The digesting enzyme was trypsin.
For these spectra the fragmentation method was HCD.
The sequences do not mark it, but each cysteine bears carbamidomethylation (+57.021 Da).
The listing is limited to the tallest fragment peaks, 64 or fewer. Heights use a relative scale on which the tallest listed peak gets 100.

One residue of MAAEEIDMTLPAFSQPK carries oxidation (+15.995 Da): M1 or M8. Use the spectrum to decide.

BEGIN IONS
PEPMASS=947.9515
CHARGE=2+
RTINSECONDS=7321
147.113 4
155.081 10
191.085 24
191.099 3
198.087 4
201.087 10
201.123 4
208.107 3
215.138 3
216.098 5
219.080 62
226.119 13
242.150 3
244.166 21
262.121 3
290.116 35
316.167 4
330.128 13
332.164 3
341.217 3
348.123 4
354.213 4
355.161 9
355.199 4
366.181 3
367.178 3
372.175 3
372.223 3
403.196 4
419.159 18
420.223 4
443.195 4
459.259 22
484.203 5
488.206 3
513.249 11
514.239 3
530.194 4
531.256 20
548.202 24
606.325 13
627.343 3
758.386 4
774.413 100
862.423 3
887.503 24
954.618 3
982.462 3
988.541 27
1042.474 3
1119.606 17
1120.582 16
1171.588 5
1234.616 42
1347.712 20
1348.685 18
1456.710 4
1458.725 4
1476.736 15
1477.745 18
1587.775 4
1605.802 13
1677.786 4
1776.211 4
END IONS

The modified site is M1, giving M[Oxidation]AAEEIDMTLPAFSQPK. Judged by b2 at 219.080, b3 at 290.116 and y11 at 1234.616, the fit is to M1 and not to M8.

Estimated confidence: 99%
Fragment matches:
147.113  y1 +K
244.166  y2 +P
372.223  y3 +Q
459.259  y4 +S
606.325  y5 +F
774.413  y7 +PA
887.503  y8 +L
988.541  y9 +T
1234.616  y11 +DM
1347.712  y12 +I
1476.736  y13 +E
1605.802  y14 +E
219.080  b2 +M[Oxidation]A
290.116  b3 +A
419.159  b4 +E
548.202  b5 +E
354.213  y3-H2O
355.199  y3-NH3
1458.725  y13-H2O
1587.775  y14-H2O
155.081  b2-CH4SO
226.119  b3-CH4SO
355.161  b4-CH4SO
484.203  b5-CH4SO
530.194  b5-H2O
191.085  a2
262.121  a3
198.087  int. SQ-H2O
201.087  int. AE
215.138  int. TL
216.098  int. SQ
316.167  int. PAF
330.128  int. AEE
348.123  int. DMT
372.175  int. EEI
403.196  int. PAFS
531.256  int. PAFSQ
1477.745  y13 isotope